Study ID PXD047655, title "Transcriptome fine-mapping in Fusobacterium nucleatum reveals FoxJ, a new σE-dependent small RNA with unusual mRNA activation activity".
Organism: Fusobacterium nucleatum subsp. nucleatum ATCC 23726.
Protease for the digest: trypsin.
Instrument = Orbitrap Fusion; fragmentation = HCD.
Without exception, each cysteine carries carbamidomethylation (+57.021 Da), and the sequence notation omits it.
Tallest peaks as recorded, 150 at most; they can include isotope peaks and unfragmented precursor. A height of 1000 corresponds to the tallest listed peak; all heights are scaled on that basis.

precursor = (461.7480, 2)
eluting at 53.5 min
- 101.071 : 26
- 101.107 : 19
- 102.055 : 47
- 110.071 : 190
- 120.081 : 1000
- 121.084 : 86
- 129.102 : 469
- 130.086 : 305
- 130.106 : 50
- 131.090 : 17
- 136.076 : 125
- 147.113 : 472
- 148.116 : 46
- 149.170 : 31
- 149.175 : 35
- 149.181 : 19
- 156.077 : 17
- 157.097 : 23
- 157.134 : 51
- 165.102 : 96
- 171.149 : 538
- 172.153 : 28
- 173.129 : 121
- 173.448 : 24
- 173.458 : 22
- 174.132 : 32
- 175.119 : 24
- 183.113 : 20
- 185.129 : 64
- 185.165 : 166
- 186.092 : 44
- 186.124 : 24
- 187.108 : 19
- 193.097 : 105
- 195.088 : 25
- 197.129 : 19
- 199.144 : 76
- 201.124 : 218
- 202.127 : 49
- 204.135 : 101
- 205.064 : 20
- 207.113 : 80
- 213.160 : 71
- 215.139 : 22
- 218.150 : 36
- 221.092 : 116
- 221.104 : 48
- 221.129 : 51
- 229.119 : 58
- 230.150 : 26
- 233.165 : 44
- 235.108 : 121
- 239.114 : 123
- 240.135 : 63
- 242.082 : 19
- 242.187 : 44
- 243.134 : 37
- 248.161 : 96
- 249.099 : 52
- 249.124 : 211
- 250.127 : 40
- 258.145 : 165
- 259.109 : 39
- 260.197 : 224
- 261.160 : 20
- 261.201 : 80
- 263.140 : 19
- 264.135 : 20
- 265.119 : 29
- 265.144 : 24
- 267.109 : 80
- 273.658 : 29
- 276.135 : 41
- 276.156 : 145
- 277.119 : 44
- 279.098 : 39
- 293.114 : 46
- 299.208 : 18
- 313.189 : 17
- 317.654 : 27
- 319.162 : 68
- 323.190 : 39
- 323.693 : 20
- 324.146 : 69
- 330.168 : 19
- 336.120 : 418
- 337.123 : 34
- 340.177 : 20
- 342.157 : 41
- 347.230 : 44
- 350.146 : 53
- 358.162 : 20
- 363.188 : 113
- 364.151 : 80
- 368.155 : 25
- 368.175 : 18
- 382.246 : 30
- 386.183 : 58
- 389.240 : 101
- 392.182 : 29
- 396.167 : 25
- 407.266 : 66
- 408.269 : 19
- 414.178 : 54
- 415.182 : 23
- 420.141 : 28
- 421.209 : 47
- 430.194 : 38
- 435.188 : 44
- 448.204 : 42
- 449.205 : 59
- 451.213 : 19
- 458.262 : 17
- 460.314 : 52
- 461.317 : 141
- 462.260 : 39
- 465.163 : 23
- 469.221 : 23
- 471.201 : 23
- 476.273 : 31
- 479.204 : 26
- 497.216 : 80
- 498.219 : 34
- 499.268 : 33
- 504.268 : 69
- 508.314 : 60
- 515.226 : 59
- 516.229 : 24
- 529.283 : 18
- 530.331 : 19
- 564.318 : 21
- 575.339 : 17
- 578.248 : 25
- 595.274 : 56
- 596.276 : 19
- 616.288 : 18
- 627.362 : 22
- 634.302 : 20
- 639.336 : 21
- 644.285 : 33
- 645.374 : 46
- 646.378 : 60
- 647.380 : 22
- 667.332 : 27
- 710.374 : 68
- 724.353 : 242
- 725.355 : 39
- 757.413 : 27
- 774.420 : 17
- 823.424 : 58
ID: VVGYDLEK, secure, 99%
Modified residues: none; Elemental formula: C42H67N9O14; Calculated mass: 921.4807 Da; Precursor error: +0.8 ppm; Explained intensity: 34%; Backbone bonds with an ion: 7 of 7; Taxon: Fusobacterium nucleatum; Observed mass: 921.481 Da
Fragment ions: [(101.107, "imm. K"), (102.055, "imm. E"), (129.102, "y1-H2O"), (130.086, "y1-NH3"), (130.106, "y1-H2O 13C"), (131.090, "y1-NH3 13C"), (136.076, "imm. Y"), (147.113, "y1"), (148.116, "y1 13C"), (171.149, "a2"), (172.153, "a2 13C"), (199.144, "b2"), (258.145, "y2-H2O"), (276.156, "y2"), (336.120, "internal GYD"), (337.123, "internal GYD 13C"), (358.162, "internal DLE"), (389.240, "y3"), (392.182, "internal YDL"), (435.188, "internal VGYD"), (449.205, "internal GYDL"), (504.268, "y4"), (667.332, "y5"), (724.353, "y6"), (725.355, "y6 13C"), (823.424, "y7")]
Likely co-fragmented peptide: FEHTFLK, 2+, precursor 461.25. Ions: y2 260.197, b2 277.119, y3 407.266, b3 414.178, y4 508.314, b4 515.226, y5 645.374, y6 774.420